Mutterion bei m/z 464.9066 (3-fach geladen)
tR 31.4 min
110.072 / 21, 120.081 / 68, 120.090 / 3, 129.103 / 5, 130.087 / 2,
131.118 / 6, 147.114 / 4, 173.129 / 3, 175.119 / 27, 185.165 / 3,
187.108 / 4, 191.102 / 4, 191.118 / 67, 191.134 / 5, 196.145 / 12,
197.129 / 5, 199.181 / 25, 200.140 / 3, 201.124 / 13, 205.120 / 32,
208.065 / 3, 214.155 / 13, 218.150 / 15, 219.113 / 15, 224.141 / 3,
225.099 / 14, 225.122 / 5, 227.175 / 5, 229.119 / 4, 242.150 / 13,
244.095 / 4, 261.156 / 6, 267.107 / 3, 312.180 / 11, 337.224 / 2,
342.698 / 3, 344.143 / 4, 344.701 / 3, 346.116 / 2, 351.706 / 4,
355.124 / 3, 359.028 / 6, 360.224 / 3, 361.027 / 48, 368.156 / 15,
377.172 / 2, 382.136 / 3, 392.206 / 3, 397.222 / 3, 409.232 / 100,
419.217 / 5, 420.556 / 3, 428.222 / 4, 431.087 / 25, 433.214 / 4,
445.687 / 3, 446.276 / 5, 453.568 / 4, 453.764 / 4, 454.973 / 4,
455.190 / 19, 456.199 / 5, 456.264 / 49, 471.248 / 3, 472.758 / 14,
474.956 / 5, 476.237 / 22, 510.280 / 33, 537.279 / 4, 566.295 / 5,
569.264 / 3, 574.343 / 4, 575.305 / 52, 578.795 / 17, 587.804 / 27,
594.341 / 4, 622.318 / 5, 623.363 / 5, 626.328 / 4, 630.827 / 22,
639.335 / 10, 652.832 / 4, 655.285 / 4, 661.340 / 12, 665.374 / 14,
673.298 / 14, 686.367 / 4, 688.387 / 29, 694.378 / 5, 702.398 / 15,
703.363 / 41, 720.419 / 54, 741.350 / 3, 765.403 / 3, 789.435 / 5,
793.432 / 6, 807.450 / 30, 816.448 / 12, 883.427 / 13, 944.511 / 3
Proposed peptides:
- AFTEHSPLTPHR 99%
Chemical formula: C62H93N19O18
Theoretical neutral mass: 1391.6946 Da
Precursor mass error: +2.4 ppm
Share of listed intensity explained: 50%
Cleavages seen: 11 of 11
Protein's organism: Homo sapiens
Interpreted peaks: 110.072 = immonium H, 120.081 = immonium F, 175.119 = y1, 191.118 = a2, 205.120 = y3^2+, 219.113 = b2, 225.099 = internal-HS, 267.107 = internal-EH, 312.180 = y2, 351.706 = y6-H2O^2+, 368.156 = internal-TEH, 392.206 = y3-NH3, 409.232 = y3, 433.214 = b8-H2O^2+, 455.190 = internal-TEHS, 472.758 = y8^2+, 510.280 = y4, 537.279 = y9^2+, 578.795 = y10-H2O^2+, 587.804 = y10^2+, 623.363 = y5, 655.285 = b6-H2O, 661.340 = y11^2+, 673.298 = b6, 720.419 = y6, 789.435 = y7-H2O, 807.450 = y7, 883.427 = b8, 944.511 = y8

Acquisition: Organism of origin: Homo sapiens. Proteolytic enzyme: trypsin. The technique used to fragment the peptides was HCD.